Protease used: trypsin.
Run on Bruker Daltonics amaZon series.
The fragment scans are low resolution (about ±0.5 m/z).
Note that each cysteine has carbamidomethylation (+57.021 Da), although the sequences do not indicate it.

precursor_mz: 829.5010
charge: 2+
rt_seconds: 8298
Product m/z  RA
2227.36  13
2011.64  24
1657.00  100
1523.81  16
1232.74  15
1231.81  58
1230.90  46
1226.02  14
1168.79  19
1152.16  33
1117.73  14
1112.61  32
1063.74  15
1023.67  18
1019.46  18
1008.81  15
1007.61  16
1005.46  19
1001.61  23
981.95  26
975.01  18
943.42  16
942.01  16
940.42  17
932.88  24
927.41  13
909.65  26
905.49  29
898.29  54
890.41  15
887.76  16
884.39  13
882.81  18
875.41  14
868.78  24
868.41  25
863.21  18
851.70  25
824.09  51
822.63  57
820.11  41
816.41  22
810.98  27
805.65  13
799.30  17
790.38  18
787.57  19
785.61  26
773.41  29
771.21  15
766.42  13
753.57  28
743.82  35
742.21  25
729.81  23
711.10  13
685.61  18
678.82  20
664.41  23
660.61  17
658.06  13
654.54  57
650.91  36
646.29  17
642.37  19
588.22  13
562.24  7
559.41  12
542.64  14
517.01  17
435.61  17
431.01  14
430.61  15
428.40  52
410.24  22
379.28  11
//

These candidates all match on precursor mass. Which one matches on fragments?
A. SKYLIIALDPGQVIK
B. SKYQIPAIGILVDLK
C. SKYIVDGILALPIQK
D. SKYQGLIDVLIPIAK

Chosen: D (SKYQGLIDVLIPIAK). A count of matched b and y ions gives 4 for A, 6 for B, 2 for C and 14 for D.

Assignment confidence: very strong
Peak annotations: b3 at 379.28; y4-H2O at 410.24; y4 at 428.40; b10++ at 559.41; y6 at 654.54; b6-NH3 at 660.61; y7 at 753.57; b7-NH3 at 773.41; b7 at 790.38; prec-H2O++ at 820.11; y8-NH3 at 851.70; y8 at 868.41; b8 at 905.49; y9 at 981.95; b10 at 1117.73; y11 at 1152.16; b11 at 1230.90